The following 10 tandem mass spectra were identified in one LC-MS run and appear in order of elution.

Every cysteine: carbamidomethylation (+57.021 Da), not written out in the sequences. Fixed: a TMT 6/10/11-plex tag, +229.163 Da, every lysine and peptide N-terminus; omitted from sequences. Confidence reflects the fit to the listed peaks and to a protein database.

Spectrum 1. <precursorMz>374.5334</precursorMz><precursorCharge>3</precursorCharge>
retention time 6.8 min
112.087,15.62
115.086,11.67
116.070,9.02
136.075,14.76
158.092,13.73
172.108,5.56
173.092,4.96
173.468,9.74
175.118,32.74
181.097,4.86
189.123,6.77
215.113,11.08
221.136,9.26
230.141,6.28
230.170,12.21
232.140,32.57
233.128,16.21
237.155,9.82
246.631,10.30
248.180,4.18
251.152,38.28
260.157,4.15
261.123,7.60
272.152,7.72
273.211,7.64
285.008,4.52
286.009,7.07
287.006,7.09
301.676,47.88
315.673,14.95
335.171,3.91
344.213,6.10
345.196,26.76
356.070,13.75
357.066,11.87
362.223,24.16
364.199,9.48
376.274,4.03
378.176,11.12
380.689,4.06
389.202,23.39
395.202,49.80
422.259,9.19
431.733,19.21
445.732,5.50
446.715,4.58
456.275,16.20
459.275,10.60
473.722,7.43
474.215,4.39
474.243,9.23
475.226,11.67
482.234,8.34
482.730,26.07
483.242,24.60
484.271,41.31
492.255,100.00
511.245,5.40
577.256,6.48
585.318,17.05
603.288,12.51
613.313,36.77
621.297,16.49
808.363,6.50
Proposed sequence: DREPYGR
P(correct): 99%
Also possible: none
Precursor error: -4.0 ppm
What each peak is: 112.087 is immonium R-NH3, 136.075 is immonium Y, 158.092 is y1-NH3, 175.118 is y1, 215.113 is y2-NH3, 230.170 is intact tag, 232.140 is y2, 233.128 is internal PY-CO, 246.631 is y4^2, 251.152 is b2^2, 261.123 is internal PY, 315.673 is b3^2, 345.196 is b1, 364.199 is b4^2, 378.176 is y3-NH3, 380.689 is y6-NH3^2, 389.202 is y6^2, 395.202 is y3, 445.732 is b5^2, 474.243 is b6^2, 475.226 is y4-NH3, 484.271 is b2-NH3, 492.255 is y4, 603.288 is y5-H2O, 613.313 is b3-NH3, 621.297 is y5

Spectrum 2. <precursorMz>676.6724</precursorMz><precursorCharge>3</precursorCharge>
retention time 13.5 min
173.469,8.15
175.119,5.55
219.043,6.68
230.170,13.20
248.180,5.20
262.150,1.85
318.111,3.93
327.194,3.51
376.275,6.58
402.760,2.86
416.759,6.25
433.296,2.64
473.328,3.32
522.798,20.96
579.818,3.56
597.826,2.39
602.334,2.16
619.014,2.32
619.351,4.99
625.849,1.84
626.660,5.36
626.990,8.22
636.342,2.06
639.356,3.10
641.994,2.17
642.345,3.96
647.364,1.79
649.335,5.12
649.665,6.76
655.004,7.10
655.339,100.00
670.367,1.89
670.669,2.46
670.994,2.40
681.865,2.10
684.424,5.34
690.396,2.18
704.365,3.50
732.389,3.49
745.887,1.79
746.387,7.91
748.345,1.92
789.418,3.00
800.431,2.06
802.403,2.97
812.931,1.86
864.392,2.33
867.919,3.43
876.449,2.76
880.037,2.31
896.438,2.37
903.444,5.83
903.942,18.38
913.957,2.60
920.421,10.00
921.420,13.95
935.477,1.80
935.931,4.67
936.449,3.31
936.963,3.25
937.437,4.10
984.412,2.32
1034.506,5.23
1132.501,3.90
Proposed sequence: MNKPDNFGEM(ox)QSR
P(correct): 90%
Also possible: none
Precursor error: -0.8 ppm
What each peak is: 175.119 is y1, 230.170 is intact tag, 262.150 is y2, 416.759 is b3^2, 522.798 is b5^2, 579.818 is b6^2, 655.339 is prec-CH4SO^3, 670.669 is prec-H2O^3, 670.994 is prec-NH3^3, 681.865 is b8^2, 746.387 is b9^2, 920.421 is y8-CH4SO, 984.412 is y8, 1132.501 is y10-CH4SO

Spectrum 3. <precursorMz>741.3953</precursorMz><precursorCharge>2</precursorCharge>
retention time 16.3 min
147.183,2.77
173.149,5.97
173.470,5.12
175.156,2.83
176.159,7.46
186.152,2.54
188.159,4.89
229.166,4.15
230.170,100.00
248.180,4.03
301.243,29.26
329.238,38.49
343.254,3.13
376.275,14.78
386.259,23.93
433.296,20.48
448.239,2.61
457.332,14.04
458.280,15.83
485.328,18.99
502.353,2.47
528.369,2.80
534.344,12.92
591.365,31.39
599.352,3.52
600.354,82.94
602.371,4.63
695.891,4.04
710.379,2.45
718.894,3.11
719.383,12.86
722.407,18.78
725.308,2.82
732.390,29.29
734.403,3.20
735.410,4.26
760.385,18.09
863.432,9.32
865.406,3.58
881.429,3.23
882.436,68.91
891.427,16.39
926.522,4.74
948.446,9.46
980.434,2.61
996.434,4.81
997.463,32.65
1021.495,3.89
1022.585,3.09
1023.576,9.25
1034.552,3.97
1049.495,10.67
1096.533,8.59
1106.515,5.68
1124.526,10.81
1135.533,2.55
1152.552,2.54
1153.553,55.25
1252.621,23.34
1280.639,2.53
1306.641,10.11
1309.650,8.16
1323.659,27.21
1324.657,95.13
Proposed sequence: VGVDCMGTGK
P(correct): 99%
Also possible: none
Precursor error: -1.6 ppm
What each peak is: 230.170 is intact tag, 301.243 is a1, 329.238 is b1, 376.275 is y1, 386.259 is b2, 433.296 is y2, 457.332 is a3, 485.328 is b3, 534.344 is y3, 591.365 is y4, 600.354 is b4, 722.407 is y5, 732.390 is prec-H2O^2, 760.385 is b5, 863.432 is a6, 865.406 is y6-NH3, 882.436 is y6, 891.427 is b6, 948.446 is b7, 980.434 is y7-NH3, 997.463 is y7, 1021.495 is a8, 1049.495 is b8, 1096.533 is y8, 1106.515 is b9, 1135.533 is y9-H2O, 1153.553 is y9

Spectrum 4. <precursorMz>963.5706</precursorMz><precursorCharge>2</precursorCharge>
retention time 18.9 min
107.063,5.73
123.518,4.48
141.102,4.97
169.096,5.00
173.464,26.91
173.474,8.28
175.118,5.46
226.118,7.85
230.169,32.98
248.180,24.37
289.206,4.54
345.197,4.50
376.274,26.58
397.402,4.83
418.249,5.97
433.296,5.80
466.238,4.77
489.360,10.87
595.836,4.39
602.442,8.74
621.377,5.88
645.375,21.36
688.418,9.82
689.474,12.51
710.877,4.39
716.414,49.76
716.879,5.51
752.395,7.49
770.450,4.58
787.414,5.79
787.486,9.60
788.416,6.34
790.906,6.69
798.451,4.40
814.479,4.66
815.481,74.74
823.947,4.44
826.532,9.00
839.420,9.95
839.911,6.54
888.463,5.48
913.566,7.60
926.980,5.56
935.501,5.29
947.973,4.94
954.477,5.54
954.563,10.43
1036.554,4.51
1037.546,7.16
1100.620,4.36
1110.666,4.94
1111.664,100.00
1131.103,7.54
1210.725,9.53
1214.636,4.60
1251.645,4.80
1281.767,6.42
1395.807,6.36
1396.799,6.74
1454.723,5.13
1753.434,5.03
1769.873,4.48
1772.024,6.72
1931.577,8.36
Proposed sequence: STLNAVPTSHSLLK
P(correct): 99%
Also possible: none
Precursor error: -4.4 ppm
What each peak is: 230.169 is intact tag, 289.206 is a1, 376.274 is y1, 418.249 is b2, 489.360 is y2, 602.442 is y3, 645.375 is b4, 688.418 is a5, 689.474 is y4, 710.877 is b12-NH3^2, 716.414 is b5, 787.486 is a6, 798.451 is b6-NH3, 815.481 is b6, 826.532 is y5, 913.566 is y6, 954.563 is prec-H2O^2, 1100.620 is b9, 1111.664 is y8, 1210.725 is y9, 1281.767 is y10, 1395.807 is y11, 1396.799 is y11 iso1

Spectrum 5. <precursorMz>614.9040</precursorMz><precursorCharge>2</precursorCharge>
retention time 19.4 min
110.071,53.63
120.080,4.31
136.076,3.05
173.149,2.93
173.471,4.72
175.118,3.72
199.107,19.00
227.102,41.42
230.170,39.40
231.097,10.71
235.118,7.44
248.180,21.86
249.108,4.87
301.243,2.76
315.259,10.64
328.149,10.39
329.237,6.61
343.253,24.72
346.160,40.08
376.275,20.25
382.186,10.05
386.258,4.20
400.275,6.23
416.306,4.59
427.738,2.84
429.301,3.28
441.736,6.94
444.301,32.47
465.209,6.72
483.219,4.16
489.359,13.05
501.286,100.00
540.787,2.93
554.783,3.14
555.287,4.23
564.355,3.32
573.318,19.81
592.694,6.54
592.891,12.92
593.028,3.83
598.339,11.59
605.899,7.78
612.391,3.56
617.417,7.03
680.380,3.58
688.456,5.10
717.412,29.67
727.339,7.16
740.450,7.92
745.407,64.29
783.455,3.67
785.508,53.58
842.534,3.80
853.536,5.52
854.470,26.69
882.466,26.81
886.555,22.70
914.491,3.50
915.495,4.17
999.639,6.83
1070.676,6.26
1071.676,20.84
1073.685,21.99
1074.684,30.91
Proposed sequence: LTPAQLK
P(correct): 99%
Also possible: none
Precursor error: -1.8 ppm
What each peak is: 230.170 is intact tag, 315.259 is a1, 343.253 is b1, 376.275 is y1, 416.306 is a2, 444.301 is b2, 489.359 is y2, 605.899 is prec-H2O^2, 612.391 is b4, 617.417 is y3, 688.456 is y4, 740.450 is b5, 785.508 is y5, 853.536 is b6, 886.555 is y6

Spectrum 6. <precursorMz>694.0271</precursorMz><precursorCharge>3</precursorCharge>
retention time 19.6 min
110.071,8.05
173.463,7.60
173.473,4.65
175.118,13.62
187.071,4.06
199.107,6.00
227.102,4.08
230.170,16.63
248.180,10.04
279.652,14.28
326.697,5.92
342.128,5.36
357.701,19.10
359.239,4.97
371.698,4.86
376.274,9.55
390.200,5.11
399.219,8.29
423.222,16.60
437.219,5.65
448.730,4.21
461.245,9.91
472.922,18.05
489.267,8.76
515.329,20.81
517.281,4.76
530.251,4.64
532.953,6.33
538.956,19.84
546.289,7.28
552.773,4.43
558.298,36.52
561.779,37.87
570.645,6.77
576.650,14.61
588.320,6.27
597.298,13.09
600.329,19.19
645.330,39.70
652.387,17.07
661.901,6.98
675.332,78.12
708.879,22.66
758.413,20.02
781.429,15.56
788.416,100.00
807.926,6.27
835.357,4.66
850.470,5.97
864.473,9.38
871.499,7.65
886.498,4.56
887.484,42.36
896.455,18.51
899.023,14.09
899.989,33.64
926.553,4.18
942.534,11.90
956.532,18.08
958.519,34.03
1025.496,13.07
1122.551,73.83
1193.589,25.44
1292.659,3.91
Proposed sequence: CVGELVAPEDEHGVAIR
P(correct): 99%
Also possible: none
Precursor error: -1.3 ppm
What each peak is: 110.071 is immonium H, 175.118 is y1, 187.071 is internal GE, 199.107 is internal PE-CO, 227.102 is internal PE, 230.170 is intact tag, 326.697 is y6^2, 342.128 is internal PED, 359.239 is y3, 390.200 is b1, 399.219 is internal VGEL, 448.730 is y8^2, 489.267 is b2, 515.329 is y5, 546.289 is b3, 552.773 is y10-H2O^2, 561.779 is y10^2, 597.298 is y11^2, 652.387 is y6, 675.332 is b4, 781.429 is y7, 788.416 is b5, 887.484 is b6, 896.455 is y8, 958.519 is b7, 1025.496 is y9, 1122.551 is y10, 1193.589 is y11, 1292.659 is y12

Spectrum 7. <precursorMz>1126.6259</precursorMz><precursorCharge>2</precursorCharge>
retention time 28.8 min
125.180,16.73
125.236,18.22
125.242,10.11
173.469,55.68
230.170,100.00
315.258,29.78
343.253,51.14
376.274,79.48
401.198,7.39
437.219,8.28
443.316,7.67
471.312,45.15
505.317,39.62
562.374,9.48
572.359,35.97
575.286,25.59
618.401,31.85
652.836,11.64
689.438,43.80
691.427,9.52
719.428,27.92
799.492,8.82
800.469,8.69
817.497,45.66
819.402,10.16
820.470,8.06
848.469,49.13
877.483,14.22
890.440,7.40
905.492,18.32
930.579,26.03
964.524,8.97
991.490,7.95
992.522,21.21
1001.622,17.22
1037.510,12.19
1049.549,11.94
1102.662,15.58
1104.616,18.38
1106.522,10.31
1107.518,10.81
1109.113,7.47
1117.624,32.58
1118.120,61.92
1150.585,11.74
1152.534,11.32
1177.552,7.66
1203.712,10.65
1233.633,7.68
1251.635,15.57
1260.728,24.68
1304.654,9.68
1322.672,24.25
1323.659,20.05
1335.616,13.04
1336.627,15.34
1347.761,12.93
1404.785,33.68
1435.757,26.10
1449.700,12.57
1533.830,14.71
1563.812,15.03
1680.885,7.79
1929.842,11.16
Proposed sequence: IQTFEGSGTTAIQALEK
P(correct): 99%
Also possible: none
Precursor error: -4.1 ppm
What each peak is: 230.170 is intact tag, 315.258 is a1, 343.253 is b1, 376.274 is y1, 443.316 is a2, 471.312 is b2, 505.317 is y2, 572.359 is b3, 618.401 is y3, 689.438 is y4, 691.427 is a4, 719.428 is b4, 799.492 is y5-H2O, 800.469 is y5-NH3, 817.497 is y5, 820.470 is a5, 848.469 is b5, 905.492 is b6, 930.579 is y6, 964.524 is a7, 992.522 is b7, 1001.622 is y7, 1049.549 is b8, 1102.662 is y8, 1117.624 is prec-H2O^2, 1118.120 is prec-NH3^2, 1150.585 is b9, 1203.712 is y9, 1233.633 is b10-H2O, 1251.635 is b10, 1260.728 is y10, 1304.654 is b11-H2O, 1322.672 is b11, 1347.761 is y11, 1404.785 is y12, 1435.757 is b12, 1533.830 is y13, 1563.812 is b13, 1680.885 is y14

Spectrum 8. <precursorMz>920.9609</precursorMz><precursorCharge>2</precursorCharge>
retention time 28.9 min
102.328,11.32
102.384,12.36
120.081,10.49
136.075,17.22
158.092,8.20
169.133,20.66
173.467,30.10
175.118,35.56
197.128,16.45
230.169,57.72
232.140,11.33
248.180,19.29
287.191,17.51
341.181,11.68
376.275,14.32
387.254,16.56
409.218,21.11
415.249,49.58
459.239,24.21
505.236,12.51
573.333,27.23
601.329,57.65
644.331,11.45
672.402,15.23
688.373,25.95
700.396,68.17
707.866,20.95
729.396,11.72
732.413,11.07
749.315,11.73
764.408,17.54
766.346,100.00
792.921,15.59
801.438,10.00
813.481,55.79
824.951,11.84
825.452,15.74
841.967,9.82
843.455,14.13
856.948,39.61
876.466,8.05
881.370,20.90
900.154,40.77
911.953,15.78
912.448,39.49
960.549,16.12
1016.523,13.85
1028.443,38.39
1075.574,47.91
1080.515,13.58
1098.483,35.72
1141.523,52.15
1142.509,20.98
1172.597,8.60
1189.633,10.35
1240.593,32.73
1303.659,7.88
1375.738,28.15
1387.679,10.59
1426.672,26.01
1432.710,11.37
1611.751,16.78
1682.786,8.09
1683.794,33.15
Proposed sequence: GQWVLFDNNEYAR
P(correct): 99%
Also possible: none
Precursor error: -1.9 ppm
What each peak is: 120.081 is immonium F, 136.075 is immonium Y, 158.092 is y1-NH3, 175.118 is y1, 230.169 is intact tag, 287.191 is b1, 387.254 is a2, 409.218 is y3, 415.249 is b2, 573.333 is a3, 601.329 is b3, 672.402 is a4, 700.396 is b4, 749.315 is y6-NH3, 766.346 is y6, 813.481 is b5, 881.370 is y7, 911.953 is prec-H2O^2, 912.448 is prec-NH3^2, 960.549 is b6, 1028.443 is y8, 1075.574 is b7, 1141.523 is y9, 1172.597 is b8-NH3, 1240.593 is y10, 1303.659 is b9, 1426.672 is y11, 1432.710 is b10

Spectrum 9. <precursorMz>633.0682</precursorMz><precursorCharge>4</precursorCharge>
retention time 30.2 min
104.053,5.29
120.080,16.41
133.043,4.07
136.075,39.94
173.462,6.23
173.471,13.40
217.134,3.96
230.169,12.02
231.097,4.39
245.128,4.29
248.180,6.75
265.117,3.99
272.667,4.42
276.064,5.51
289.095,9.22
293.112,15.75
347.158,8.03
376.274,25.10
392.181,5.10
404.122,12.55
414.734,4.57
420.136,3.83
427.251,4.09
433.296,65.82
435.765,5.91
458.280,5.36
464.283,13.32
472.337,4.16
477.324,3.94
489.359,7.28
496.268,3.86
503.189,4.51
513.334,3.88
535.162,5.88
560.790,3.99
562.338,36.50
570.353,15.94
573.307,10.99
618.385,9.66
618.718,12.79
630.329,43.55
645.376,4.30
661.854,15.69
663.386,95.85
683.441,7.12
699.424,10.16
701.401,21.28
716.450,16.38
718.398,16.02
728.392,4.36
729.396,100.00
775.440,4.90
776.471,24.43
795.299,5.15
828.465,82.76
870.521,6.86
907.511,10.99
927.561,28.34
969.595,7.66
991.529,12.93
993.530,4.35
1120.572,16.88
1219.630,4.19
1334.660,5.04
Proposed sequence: EVDGVVYEVDCQMITEGK
P(correct): 99%
Also possible: none
Precursor error: -4.2 ppm
What each peak is: 104.053 is immonium M, 133.043 is immonium C(cam), 136.075 is immonium Y, 230.169 is intact tag, 231.097 is internal TE, 265.117 is internal YE-CO, 272.667 is y3-H2O^2, 276.064 is internal DC, 289.095 is internal CQ, 293.112 is internal YE, 376.274 is y1, 392.181 is internal VYE, 404.122 is internal DCQ, 420.136 is internal CQM, 433.296 is y2, 458.280 is b2, 503.189 is internal VDCQ, 535.162 is internal DCQM, 562.338 is y3, 573.307 is b3, 630.329 is b4, 645.376 is y4-H2O, 663.386 is y4, 701.401 is a5, 729.396 is b5, 776.471 is y5, 828.465 is b6, 907.511 is y6, 991.529 is b7, 1120.572 is b8, 1219.630 is b9, 1334.660 is b10

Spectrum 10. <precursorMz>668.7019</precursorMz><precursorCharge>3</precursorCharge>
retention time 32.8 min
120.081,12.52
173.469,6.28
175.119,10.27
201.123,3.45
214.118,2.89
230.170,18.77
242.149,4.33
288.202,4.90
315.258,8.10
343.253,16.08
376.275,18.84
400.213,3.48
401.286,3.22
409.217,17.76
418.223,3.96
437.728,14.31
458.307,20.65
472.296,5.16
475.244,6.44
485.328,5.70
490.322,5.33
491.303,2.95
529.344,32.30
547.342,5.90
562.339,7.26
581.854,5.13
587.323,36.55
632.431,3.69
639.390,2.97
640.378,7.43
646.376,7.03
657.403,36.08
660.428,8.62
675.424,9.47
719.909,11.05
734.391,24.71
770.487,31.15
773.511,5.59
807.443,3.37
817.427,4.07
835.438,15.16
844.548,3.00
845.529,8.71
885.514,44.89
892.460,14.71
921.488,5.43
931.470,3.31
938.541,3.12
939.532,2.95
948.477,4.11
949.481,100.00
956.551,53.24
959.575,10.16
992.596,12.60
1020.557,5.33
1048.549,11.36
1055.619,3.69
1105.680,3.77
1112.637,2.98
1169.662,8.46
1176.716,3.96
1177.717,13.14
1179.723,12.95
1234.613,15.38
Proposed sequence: IEDFTGGVADLQAGLIR
P(correct): 99%
Also possible: none
Precursor error: -2.6 ppm
What each peak is: 120.081 is immonium F, 175.119 is y1, 214.118 is internal GGV, 230.170 is intact tag, 242.149 is internal LQ, 288.202 is y2, 315.258 is a1, 343.253 is b1, 401.286 is y3, 458.307 is y4, 472.296 is b2, 529.344 is y5, 587.323 is b3, 640.378 is y6-NH3, 657.403 is y6, 734.391 is b4, 770.487 is y7, 807.443 is a5, 817.427 is b5-H2O, 835.438 is b5, 885.514 is y8, 892.460 is b6, 921.488 is a7, 931.470 is b7-H2O, 938.541 is y9-H2O, 939.532 is y9-NH3, 949.481 is b7, 956.551 is y9, 1020.557 is a8, 1048.549 is b8, 1055.619 is y10, 1112.637 is y11, 1169.662 is y12, 1234.613 is b10

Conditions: The biological material was derived from Thermochaetoides thermophila. Sample conditions: strain: CGMCC 3.17990; material: mycelium; medium: CCM medium; time: 3 days growth; temperature: 30, 50 and 55 °C mixed in one TMT set; fraction: 5. The sample was digested using trypsin. Note that the data were acquired on Q Exactive Plus with HCD fragmentation.